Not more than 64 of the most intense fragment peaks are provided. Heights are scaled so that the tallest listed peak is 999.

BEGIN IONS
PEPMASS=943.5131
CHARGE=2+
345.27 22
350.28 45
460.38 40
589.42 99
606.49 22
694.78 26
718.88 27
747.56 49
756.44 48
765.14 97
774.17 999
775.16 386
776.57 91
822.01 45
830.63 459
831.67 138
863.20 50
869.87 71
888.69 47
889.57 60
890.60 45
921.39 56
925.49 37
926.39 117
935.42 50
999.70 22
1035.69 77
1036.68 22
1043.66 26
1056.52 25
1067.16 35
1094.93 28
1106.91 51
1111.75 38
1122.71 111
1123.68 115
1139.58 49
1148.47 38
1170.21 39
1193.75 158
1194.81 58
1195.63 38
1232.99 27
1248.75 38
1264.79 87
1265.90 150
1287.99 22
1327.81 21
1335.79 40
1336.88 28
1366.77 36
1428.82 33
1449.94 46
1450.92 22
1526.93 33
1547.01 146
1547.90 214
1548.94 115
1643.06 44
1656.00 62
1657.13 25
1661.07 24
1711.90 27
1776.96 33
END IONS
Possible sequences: {"LLLPNAAASFLWEDIGR": 0.99}
PTMs: none
Calculated mass: 1885.0098 Da
Share of listed intensity explained: 50%
Bonds covered: 14 of 16
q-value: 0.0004
From protein: Uncharacterized protein (D5086_016272, A0ACC4BUA3)
Protein positions: 3566-3582
Peak assignments: y3 345.27 | y4 460.38 | y5 589.42 | b8-17 747.56 | y14-18^2 765.14 | y14^2 774.17 | y15^2 830.63 | y7 888.69 | y8 1035.69 | y8 13C 1036.68 | b11 1111.75 | y9 1122.71 | y10 1193.75 | y10 13C 1194.81 | y11 1264.79 | y12 1335.79 | y12 13C 1336.88 | y13 1449.94 | y13 13C 1450.92 | y14 1547.01 | b16 1711.90

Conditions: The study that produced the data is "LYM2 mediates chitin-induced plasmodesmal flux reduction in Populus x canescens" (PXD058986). The sample was taken from Populus tremula x Populus alba. Sample details: strain: INRA 717-1B4; material: leaf; extract: chitin bead affinity pull-down, SDS-PAGE gel slice in-gel tryptic digest. Proteins were cut into peptides with trypsin. Mass spectrometer used: LTQ Orbitrap Velos. Low-resolution MS/MS; allow 0.5 m/z on fragment masses.